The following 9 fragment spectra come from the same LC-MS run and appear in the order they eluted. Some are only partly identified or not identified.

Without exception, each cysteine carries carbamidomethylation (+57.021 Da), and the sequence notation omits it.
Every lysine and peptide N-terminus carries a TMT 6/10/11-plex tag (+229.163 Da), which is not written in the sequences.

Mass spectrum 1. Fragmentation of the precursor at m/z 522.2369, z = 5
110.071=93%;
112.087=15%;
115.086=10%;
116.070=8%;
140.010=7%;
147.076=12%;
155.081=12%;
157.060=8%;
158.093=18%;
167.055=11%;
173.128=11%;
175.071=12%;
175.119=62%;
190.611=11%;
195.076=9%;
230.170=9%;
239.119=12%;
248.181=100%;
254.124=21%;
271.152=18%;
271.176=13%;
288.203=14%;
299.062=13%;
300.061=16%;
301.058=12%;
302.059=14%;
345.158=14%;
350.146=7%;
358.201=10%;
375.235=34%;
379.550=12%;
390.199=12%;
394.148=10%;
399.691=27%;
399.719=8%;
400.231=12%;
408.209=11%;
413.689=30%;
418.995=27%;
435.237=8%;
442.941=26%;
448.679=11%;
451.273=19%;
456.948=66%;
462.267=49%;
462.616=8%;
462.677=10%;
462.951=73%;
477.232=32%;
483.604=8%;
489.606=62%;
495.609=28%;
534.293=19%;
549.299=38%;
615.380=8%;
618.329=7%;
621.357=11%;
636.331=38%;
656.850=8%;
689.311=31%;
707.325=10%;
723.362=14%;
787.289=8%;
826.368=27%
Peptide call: NRHS[Phospho]PDHPGM[Oxidation]GSSQASSSSSLR
Confidence in the match: 0.85
Chemical formula: C97[13C]4H165N35[15N]O41PS
Intensity explained: 29%
Source protein: Mediator of RNA polymerase II transcription subunit 19 (MED19, A0JLT2)
Residues the ladder does not order: N1-A15
Identified fragments: immonium H at 110.071; y1 at 175.119; y4 at 462.267; y6 at 636.331; y5 at 549.299; y3 at 375.235; y1-NH3 at 158.093; immonium R-NH3 at 112.087; y7 at 723.362; y2 at 288.203; y2-NH3 at 271.176; intact tag at 230.170; int. PDH at 350.146

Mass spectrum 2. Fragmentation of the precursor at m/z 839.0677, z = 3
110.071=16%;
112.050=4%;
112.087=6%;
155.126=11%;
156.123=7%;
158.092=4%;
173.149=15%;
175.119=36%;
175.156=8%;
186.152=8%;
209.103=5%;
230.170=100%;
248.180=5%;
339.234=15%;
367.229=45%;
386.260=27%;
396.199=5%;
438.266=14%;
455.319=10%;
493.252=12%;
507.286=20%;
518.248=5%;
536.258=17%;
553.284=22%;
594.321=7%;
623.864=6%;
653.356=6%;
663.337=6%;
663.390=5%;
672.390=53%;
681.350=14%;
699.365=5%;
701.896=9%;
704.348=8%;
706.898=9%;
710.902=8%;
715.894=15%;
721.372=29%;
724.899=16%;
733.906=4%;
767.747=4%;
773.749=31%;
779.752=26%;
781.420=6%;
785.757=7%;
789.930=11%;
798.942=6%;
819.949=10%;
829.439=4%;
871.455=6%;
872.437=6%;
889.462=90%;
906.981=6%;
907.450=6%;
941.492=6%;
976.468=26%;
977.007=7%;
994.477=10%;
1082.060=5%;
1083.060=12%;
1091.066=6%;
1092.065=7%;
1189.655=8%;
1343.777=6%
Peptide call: HAS[Phospho]SSPES[Phospho]PKPAPAPGSHR
Confidence in the match: 0.55
Also possible: HASSS[Phospho]PES[Phospho]PKPAPAPGSHR, 0.35; HASS[Phospho]SPES[Phospho]PKPAPAPGSHR, 0.05
Source protein: Serine/arginine repetitive matrix protein 2 (SRRM2, Q9UQ35)
Identified fragments, assuming the first: intact tag at 230.170; y9 at 889.462; y11++ at 672.390; b1 at 367.229; y1 at 175.119; y7 at 721.372; y5 at 553.284; b3-H3PO4 at 507.286; y5-NH3 at 536.258; immonium H at 110.071; a1 at 339.234; b5-H3PO4 at 681.350; b2 at 438.266; y14-H3PO4++ at 819.949; int. PK at 455.319; y12-H3PO4++ at 706.898; y7-NH3 at 704.348; b4-H3PO4 at 594.321; y16-H3PO4++ at 906.981; y9-H2O at 871.455; immonium R-NH3 at 112.087; b7-H3PO4 at 907.450; y9-NH3 at 872.437; y11 at 1343.777; y10++ at 623.864; y11-H2O++ at 663.390; y1-NH3 at 158.092

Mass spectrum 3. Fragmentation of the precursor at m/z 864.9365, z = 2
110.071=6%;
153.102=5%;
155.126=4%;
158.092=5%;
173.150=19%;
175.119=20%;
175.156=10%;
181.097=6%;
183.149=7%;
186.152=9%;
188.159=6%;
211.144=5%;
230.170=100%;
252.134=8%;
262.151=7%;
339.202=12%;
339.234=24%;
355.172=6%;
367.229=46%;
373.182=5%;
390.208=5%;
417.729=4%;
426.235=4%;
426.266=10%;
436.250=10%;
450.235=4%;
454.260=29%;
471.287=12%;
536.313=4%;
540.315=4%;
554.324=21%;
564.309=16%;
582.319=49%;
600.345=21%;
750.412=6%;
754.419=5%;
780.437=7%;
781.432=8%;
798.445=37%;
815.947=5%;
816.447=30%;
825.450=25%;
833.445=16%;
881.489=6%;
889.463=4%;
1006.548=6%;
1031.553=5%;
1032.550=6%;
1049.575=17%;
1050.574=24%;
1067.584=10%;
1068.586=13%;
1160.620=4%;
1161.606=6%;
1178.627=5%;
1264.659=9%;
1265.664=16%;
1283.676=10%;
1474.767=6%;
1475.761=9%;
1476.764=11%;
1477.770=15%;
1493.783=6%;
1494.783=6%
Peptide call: HSQPAT[Phospho]PTPLQSR
Confidence in the match: 0.98
Chemical formula: C68[13C]4H119N21[15N]O25P
Intensity explained: 61%
Source protein: PDZ and LIM domain protein 7 (PDLIM7, Q9NR12)
Residues the ladder does not order: P4-A5, P7-T8, P9-L10
Identified fragments: intact tag at 230.170; b3 at 582.319; b1 at 367.229; y7 at 798.445; b2 at 454.260; a1 at 339.234; y5 at 600.345; a3 at 554.324; y1 at 175.119; y10-H3PO4 at 1049.575; b6-H3PO4 at 833.445; b3-H2O at 564.309; int. PLQ at 339.202; a2 at 426.266; b2-H2O at 436.250; y12-H3PO4 at 1264.659; int. PL-CO at 183.149; y7-H2O at 780.437; y2 at 262.151; y8-H3PO4 at 881.489; immonium H at 110.071; b5 at 750.412; int. PL at 211.144; precursor-H3PO4++ at 815.947; y3 at 390.208; y3-NH3 at 373.182; y1-NH3 at 158.092; b8-H3PO4 at 1031.553; int. PLQS at 426.235

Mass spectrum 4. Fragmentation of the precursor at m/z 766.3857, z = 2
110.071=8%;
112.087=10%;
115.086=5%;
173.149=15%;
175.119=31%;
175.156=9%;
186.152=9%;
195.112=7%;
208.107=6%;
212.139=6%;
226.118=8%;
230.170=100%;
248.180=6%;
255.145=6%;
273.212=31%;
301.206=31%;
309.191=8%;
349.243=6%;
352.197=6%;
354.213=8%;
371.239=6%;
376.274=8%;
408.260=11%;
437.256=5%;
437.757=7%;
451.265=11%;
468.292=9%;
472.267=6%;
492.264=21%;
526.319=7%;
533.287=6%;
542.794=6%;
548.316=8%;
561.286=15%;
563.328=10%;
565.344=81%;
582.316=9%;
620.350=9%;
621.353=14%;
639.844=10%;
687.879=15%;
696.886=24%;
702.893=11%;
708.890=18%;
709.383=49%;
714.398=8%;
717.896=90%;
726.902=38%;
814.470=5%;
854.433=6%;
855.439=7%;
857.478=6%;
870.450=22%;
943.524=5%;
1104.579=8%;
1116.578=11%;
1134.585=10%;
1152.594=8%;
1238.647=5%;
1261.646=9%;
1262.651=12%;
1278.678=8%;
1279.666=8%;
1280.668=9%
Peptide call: FDS[Phospho]PRGPPPPR
Confidence in the match: 0.90
Chemical formula: C63[13C]4H104N18[15N]O20P
Intensity explained: 23%
Source protein: Sentrin-specific protease 3 (SENP3, Q9H4L4)
Residues the ladder does not order: F1-D2, P4-R5
Identified fragments: intact tag at 230.170; y1 at 175.119; b2 at 492.264; b3-H3PO4 at 561.286; immonium R-NH3 at 112.087; y5 at 563.328; y6 at 620.350; b8-H3PO4++ at 533.287; y3-NH3 at 352.197; y2-NH3 at 255.145; a1 at 349.243; y8++ at 437.256

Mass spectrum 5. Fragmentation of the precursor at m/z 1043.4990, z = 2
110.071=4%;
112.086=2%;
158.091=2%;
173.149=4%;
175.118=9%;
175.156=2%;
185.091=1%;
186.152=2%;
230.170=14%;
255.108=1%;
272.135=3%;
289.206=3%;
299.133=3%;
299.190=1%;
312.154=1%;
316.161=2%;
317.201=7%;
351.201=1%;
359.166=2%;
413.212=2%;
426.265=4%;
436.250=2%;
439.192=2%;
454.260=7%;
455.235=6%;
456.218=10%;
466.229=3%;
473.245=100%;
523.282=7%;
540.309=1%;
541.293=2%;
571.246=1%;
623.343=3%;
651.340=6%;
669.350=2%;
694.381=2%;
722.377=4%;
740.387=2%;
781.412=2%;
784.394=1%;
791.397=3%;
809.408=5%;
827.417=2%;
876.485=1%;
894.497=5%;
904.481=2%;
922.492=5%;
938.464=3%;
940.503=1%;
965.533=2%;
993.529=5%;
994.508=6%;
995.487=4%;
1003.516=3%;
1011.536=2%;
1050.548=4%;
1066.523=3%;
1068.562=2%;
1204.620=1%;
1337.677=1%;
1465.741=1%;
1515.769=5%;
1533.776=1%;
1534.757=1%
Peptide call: SHSQAS[Phospho]LAGPGPVDPSNR
Confidence in the match: 0.60
Also possible: SHS[Phospho]QASLAGPGPVDPSNR, 0.40
Source protein: Cingulin (CGN, Q9P2M7)
Identified fragments, assuming the first: y4 at 473.245; intact tag at 230.170; y4-NH3 at 456.218; y1 at 175.118; b3-H2O at 523.282; b2 at 454.260; b1 at 317.201; b4-H2O at 651.340; precursor-H3PO4++ at 994.508; y4-H2O at 455.235; b14-H3PO4 at 1515.769; b7-H3PO4 at 922.492; b8-H3PO4 at 993.529; b6-H3PO4 at 809.408; a2 at 426.265; immonium H at 110.071; y10 at 995.487; b5-H2O at 722.377; b9-H3PO4 at 1050.548; a1 at 289.206; y11 at 1066.523; y9 at 938.464; int. PGPVD at 466.229; int. PSN at 299.133; y2-NH3 at 272.135; y1-NH3 at 158.091; b5 at 740.387; b2-H2O at 436.250; y3-NH3 at 359.166; b3 at 541.293; immonium R-NH3 at 112.086; b4 at 669.350; y16-H3PO4 at 1534.757; b11-H3PO4 at 1204.620; int. PVD at 312.154; y5-NH3 at 571.246; y7 at 784.394; int. PS at 185.091; int. PGPV at 351.201

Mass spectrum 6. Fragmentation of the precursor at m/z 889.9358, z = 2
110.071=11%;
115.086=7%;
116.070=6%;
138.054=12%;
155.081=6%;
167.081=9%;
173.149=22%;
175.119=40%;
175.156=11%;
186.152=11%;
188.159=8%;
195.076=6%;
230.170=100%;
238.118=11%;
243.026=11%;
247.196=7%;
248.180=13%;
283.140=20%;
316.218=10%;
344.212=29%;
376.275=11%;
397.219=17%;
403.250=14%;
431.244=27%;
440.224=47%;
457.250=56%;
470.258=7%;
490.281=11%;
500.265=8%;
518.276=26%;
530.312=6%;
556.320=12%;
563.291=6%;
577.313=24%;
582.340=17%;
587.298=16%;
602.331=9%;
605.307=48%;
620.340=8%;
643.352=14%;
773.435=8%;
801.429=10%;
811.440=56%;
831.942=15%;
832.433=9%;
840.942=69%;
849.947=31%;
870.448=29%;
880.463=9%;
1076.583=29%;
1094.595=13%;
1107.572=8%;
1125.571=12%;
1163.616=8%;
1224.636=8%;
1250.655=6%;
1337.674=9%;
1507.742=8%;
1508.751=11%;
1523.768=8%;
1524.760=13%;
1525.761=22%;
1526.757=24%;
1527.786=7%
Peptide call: NSSSPVS[Phospho]PASVPGQR
Confidence in the match: 0.99
Chemical formula: C68[13C]4H121N21[15N]O28P
Intensity explained: 67%
Source protein: Probable E3 ubiquitin-protein ligase IRF2BPL (IRF2BPL, Q9H1B7)
Residues the ladder does not order: P5-V6, P8-A9, P12-Q14
Identified fragments: intact tag at 230.170; precursor-H3PO4++ at 840.942; y4 at 457.250; y8 at 811.440; b4 at 605.307; y4-NH3 at 440.224; y1 at 175.119; b1 at 344.212; y11-H3PO4 at 1076.583; b7-H3PO4 at 870.448; b2 at 431.244; b3 at 518.276; a4 at 577.313; int. PGQ at 283.140; y8-H2O++ at 397.219; b4-H2O at 587.298; y6 at 643.352; a2 at 403.250; y5 at 556.320; b10-H3PO4 at 1125.571; a3 at 490.281; b6 at 801.429; a1 at 316.218; y14-H3PO4 at 1337.674; y9-H3PO4 at 880.463; a6 at 773.435; y12-H3PO4 at 1163.616; b11-H3PO4 at 1224.636; b3-H2O at 500.265; int. PG at 155.081; y13-H3PO4 at 1250.655

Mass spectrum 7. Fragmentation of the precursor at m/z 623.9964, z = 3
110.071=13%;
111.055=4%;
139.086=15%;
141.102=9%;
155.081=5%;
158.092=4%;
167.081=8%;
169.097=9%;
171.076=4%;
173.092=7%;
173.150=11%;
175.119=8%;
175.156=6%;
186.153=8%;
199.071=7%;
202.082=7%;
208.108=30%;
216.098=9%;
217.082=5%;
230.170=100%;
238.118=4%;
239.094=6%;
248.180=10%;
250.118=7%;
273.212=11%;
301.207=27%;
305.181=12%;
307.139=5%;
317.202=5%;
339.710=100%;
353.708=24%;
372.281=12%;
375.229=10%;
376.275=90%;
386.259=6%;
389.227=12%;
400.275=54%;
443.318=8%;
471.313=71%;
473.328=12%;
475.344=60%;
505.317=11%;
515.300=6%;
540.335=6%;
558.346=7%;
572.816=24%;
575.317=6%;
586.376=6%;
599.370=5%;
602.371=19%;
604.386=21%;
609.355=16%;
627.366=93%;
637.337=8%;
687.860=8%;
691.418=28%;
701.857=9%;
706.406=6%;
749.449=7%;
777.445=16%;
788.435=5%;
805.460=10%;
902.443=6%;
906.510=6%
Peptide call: AVASS[Phospho]PAATNSEVK
Confidence in the match: 0.98
Chemical formula: C71[13C]8H135N18[15N]2O29P
Intensity explained: 59%
Source protein: Calmodulin-regulated spectrin-associated protein 3 (CAMSAP3, Q9P1Y5)
Residues the ladder does not order: S5-A8
Identified fragments: intact tag at 230.170; b5-H3PO4 at 627.366; y1 at 376.275; b3 at 471.313; y2 at 475.344; b2 at 400.275; y4 at 691.418; b1 at 301.207; y3 at 604.386; a2 at 372.281; a1 at 273.212; y5 at 805.460; int. TN at 216.098; int. PA at 169.097; int. PA-CO at 141.102; a3 at 443.318; b4 at 558.346; int. AT at 173.092; int. SE-H2O at 199.071; int. NS at 202.082; y3-H2O at 586.376; b4-H2O at 540.335; y6 at 906.510; int. SE at 217.082; int. AT-H2O at 155.081; y5-NH3 at 788.435

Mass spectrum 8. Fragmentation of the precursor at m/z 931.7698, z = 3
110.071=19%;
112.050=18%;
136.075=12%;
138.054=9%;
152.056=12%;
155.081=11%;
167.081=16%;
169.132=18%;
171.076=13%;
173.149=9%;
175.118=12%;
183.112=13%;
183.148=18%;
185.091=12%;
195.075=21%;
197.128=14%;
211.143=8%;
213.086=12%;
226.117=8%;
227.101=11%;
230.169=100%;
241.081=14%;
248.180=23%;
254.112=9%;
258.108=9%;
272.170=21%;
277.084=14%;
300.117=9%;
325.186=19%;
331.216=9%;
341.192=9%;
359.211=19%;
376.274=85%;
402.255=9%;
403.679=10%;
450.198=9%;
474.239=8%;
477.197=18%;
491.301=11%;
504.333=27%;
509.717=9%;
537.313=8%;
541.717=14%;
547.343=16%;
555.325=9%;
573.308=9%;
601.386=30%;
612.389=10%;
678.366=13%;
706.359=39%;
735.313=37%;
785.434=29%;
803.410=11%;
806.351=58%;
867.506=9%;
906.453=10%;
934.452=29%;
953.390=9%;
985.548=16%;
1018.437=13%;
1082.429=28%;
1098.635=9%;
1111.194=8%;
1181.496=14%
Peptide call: ECSEAM[Oxidation]EVETSVISIDS[Phospho]PQK
Confidence in the match: 0.95
Chemical formula: C107[13C]8H192N25[15N]2O46PS2
Intensity explained: 43%
Source protein: TP53-binding protein 1 (TP53BP1, Q12888)
Residues the ladder does not order: C2-E4, E9-S17
Identified fragments: intact tag at 230.169; y1 at 376.274; b5 at 806.351; b4 at 735.313; y3 at 601.386; y5-H3PO4 at 785.434; b7 at 1082.429; y2 at 504.333; b1 at 359.211; y7-H3PO4 at 985.548; b8 at 1181.496; b7-CH4SO at 1018.437; a1 at 331.216; b6 at 953.390; y8-H3PO4 at 1098.635

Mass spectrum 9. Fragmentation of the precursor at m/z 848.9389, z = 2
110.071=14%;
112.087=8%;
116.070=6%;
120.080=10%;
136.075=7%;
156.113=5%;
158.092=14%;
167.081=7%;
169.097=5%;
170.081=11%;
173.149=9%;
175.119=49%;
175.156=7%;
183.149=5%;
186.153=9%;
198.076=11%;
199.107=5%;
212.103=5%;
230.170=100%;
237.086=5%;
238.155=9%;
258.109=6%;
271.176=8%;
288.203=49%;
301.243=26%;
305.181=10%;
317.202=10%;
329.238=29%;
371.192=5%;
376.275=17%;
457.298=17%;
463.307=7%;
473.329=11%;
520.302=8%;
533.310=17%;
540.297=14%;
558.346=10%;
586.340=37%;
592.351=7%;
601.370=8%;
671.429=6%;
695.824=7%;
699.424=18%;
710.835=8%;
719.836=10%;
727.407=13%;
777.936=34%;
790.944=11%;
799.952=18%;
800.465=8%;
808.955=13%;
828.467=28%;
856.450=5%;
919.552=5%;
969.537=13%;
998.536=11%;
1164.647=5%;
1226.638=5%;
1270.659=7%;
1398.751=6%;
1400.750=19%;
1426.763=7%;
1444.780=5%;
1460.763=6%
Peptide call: VQELETS[Phospho]LAELR
Confidence in the match: 0.75
Also possible: VQELET[Phospho]SLAELR, 0.20
Source protein: Golgin subfamily A member 2 (GOLGA2, Q08379)
Identified fragments, assuming the first: intact tag at 230.170; y2 at 288.203; y1 at 175.119; b3 at 586.340; b1 at 329.238; b5 at 828.467; a1 at 301.243; precursor-H3PO4++ at 799.952; b4 at 699.424; b2 at 457.298; y1-NH3 at 158.092; b7-H3PO4 at 998.536; a3 at 558.346; y5 at 601.370; y2-NH3 at 271.176; immonium R-NH3 at 112.087; y11-H3PO4 at 1270.659; a4 at 671.429; int. QEL at 371.192

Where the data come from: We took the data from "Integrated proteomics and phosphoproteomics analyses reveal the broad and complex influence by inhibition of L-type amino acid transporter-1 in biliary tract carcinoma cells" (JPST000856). The sample derives from Homo sapiens. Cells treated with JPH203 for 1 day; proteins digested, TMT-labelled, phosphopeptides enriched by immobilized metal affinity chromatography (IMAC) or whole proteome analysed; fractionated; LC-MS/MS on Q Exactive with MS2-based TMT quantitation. Digestion of the proteins employed trypsin. Instrument of acquisition: Q Exactive.